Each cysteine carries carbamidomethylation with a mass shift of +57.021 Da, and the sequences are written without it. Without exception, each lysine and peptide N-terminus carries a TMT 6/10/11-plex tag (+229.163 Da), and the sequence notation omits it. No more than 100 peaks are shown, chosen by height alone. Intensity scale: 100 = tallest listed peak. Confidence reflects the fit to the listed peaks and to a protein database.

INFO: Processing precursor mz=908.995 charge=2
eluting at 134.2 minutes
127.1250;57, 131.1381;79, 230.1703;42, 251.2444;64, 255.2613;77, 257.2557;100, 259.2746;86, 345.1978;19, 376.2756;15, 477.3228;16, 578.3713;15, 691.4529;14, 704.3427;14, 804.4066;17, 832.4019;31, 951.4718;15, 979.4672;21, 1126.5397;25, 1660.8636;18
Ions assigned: y1 +K (376.2756), y2 +T (477.3228), y3 +T (578.3713), y4 +L (691.4529), b1 +D (345.1978), b5 (704.3427), b6 +Q (832.4019), b7 +F (979.4672), b8 +F (1126.5397), a6 (804.4066), a7 (951.4718), intact tag (230.1703), reporter ion (127.1250), reporter ion (131.1381)
Potential peptides: {"DTNGSQFFLTTK": "90%", "DTNGSQFFITTK": "5%"}
Leucine and isoleucine cannot be told apart here.
Molecular formula: C76[13C]8H131N17[15N]2O25 | Theoretical neutral mass: 1815.9773 Da | Measured neutral mass: 1815.975 Da

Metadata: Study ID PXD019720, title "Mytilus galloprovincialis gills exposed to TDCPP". Organism: Mytilus galloprovincialis. Experimental condition: run type: fraction series; material: gills; mixed conditions: control, solvent control (acetone) and TDCPP 10 µg/L at 7 and 28 days; extract: high pH reversed-phase peptide fraction; fraction: fraction 6. The digest was prepared with trypsin. Instrument used: LTQ Orbitrap Elite.